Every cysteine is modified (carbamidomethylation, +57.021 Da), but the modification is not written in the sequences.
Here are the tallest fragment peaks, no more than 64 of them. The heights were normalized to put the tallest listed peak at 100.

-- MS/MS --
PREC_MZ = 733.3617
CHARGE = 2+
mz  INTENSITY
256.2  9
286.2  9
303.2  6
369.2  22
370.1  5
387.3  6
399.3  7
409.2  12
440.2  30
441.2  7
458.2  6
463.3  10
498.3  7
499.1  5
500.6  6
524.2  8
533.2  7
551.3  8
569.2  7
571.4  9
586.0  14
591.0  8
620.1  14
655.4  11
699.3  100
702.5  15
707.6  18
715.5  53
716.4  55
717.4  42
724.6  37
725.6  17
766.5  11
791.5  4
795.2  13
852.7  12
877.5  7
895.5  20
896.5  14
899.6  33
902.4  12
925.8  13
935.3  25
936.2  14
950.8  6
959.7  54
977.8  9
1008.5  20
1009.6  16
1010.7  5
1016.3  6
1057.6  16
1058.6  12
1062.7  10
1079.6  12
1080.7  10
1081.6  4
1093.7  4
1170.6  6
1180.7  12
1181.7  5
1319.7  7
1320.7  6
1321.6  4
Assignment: (fo)-SVATAIENKDFDK 55% or S(fo)VATAIENKDFDK 30%
Same sequence; the site is what is uncertain.
Peak labels (top candidate): b3 286.2 | b4-H2O 369.2 | b4-H2O isotope 370.1 | b4 387.3 | y3 409.2 | b5-H2O 440.2 | b5 458.2 | y4 524.2 | b6 571.4 | y10^2 591.0 | precursor-H2O^2 724.6 | y6 766.5 | y7-H2O 877.5 | y7 895.5 | y7 isotope 896.5 | y8 1008.5 | y8 isotope 1009.6 | b10 1057.6 | b10 isotope 1058.6 | y9-NH3 1062.7 | y9 1079.6 | y9 isotope 1080.7 | y10 1180.7 | y10 isotope 1181.7 | b12 1319.7 | b12 isotope 1320.7

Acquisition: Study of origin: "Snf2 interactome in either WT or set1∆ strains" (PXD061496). Taxonomy: Saccharomyces cerevisiae. Recorded for this sample: material: Snf2-GFP affinity purification; extract: GFP nanobody pull-down, in-gel trypsin digest. The proteins were cleaved with trypsin. For these measurements the instrument was Orbitrap Fusion. Fragment tolerance: 0.5 m/z.